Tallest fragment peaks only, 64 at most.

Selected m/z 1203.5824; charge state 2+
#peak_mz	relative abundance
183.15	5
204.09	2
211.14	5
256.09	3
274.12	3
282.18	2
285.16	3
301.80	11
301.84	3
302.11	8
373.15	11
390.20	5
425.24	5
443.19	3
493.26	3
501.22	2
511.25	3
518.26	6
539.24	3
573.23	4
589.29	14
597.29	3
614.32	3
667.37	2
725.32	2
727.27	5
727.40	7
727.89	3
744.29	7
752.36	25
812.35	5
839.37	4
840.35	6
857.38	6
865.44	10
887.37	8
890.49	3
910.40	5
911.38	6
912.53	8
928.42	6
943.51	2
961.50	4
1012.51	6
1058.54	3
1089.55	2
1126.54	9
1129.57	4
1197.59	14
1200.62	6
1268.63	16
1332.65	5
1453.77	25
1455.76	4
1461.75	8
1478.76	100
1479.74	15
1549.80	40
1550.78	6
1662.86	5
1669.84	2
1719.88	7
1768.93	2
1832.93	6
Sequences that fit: {"DWAAENGLAPLAANFIYAQNEK": "highly likely"}
Modified residues: none
Formula: C109H160N28O34
Intensity explained: 68%
Bonds covered: 15 of 21
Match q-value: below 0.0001
Protein match: Uncharacterized protein (SMACR_03187, A0A8S9A2G1)
Residues: 235-256
Observed mass: 2405.150 Da
Residues the ladder does not order: D1-W2, A4-E5, N6-G7, P10-L11, N20-K22
Assigned peaks: 183.15 = int PL-CO, 211.14 = int PL, 274.12 = a2, 282.18 = int LAP, 285.16 = int NGL, 302.11 = b2, 373.15 = b3, 390.20 = y3, 443.19 = int AQNE, 501.22 = y4-NH3, 518.26 = y4, 573.23 = b5, 589.29 = y5, 727.27 = b7-NH3, 744.29 = b7, 752.36 = y6, 839.37 = b8-H2O, 840.35 = b8-NH3, 857.38 = b8, 865.44 = y7, 910.40 = b9-H2O, 911.38 = b9-NH3, 928.42 = b9, 1012.51 = y8, 1126.54 = y9, 1197.59 = y10, 1268.63 = y11, 1461.75 = y13-NH3, 1478.76 = y13, 1549.80 = y14, 1662.86 = y15

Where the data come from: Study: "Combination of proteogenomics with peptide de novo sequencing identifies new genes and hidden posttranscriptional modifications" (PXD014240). The sample was prepared from Sordaria macrospora. Proteolysis was carried out with trypsin.